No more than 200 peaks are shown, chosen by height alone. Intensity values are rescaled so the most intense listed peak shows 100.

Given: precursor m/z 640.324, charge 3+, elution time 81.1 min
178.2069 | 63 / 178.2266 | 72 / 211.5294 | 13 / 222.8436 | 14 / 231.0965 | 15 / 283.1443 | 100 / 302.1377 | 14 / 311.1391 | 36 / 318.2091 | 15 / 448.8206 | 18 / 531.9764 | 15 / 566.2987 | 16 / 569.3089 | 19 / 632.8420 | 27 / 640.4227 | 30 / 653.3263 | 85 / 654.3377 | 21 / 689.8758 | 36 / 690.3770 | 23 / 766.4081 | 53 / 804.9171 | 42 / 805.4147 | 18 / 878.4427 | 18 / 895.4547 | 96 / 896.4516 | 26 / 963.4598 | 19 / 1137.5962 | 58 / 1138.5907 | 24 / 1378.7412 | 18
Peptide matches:
1. YFTEAGLK[+114.0429]ELSEYVR, very strong
Modifications: a diglycine remnant of ubiquitin on K8 | Elemental formula: C87H131N21O28 | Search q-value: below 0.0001 | Taxon: Homo sapiens
Fragment assignments: 566.2987 y4, 653.3263 y5, 766.4081 y6, 895.4547 y7, 1137.5962 y8, 569.3089 y8²⁺, 1378.7412 y11, 689.8758 y11²⁺, 804.9171 y13²⁺, 878.4427 y14²⁺, 311.1391 b2, 283.1443 a2, 231.0965 int TE, 302.1377 int TEA, 690.3770 y11²⁺+i, 805.4147 y13²⁺+i, 896.4516 y7+i, 1138.5907 y8+i

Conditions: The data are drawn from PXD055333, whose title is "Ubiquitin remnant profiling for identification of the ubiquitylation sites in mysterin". The biological material was derived from Homo sapiens. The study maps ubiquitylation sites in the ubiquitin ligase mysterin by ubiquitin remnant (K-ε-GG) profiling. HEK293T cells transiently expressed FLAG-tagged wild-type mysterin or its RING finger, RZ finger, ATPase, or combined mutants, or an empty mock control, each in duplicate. The sample: strain: HEK293T; material: cells; extract: K-ε-GG ubiquitin remnant peptide enrichment. Digestion: trypsin. The spectra come from Orbitrap Fusion Lumos, and fragmentation was by HCD.